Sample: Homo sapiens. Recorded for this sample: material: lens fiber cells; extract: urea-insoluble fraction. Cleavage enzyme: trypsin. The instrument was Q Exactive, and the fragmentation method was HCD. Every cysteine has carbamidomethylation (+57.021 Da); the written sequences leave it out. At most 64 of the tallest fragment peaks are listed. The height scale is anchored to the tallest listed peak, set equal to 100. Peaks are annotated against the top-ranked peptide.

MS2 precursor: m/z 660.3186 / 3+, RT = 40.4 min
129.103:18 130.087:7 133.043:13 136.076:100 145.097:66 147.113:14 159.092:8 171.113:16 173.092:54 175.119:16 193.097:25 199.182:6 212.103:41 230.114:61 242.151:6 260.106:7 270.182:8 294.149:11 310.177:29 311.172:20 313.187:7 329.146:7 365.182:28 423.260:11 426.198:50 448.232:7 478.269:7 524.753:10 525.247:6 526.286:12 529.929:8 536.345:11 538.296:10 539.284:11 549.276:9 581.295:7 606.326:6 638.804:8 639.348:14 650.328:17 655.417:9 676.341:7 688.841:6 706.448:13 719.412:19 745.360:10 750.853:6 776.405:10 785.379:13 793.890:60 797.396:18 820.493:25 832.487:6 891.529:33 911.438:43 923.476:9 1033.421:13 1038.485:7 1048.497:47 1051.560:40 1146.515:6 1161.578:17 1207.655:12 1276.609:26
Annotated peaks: [(136.076, "Y immonium"), (145.097, "a2"), (159.092, "W immonium"), (173.092, "b2"), (175.119, "y1"), (212.103, "b3-H2O"), (230.114, "b3"), (311.172, "internal-PNV"), (329.146, "internal-NVN(deam)"), (426.198, "internal-PNVN(deam)"), (448.232, "y3"), (524.753, "y8²⁺"), (539.284, "internal-PNVN(deam)I"), (549.276, "y4"), (581.295, "y9²⁺"), (638.804, "y10²⁺"), (650.328, "y5"), (676.341, "internal-PNVN(deam)IH"), (745.360, "y12²⁺"), (785.379, "y13-NH3²⁺"), (793.890, "y13²⁺"), (797.396, "y6"), (911.438, "y7"), (1048.497, "y8"), (1161.578, "y9"), (1276.609, "y10")]
Likeliest peptide: TAGYPNVN(deam)IHNFTTSWR
Chance of being right: 0.98
Modifications: deamidation on N8; Elemental formula: C89H127N25O27; Theoretical neutral mass: 1977.9333 Da; Matched intensity: 60%; Bonds covered: 13 of 16; Protein match: Spectrin beta chain, non-erythrocytic 1 (SPTBN1, Q01082); Organism: Homo sapiens; Precursor neutral mass: 1977.934 Da; Residues the ladder does not order: T1-A2, N6-V7, S15-W16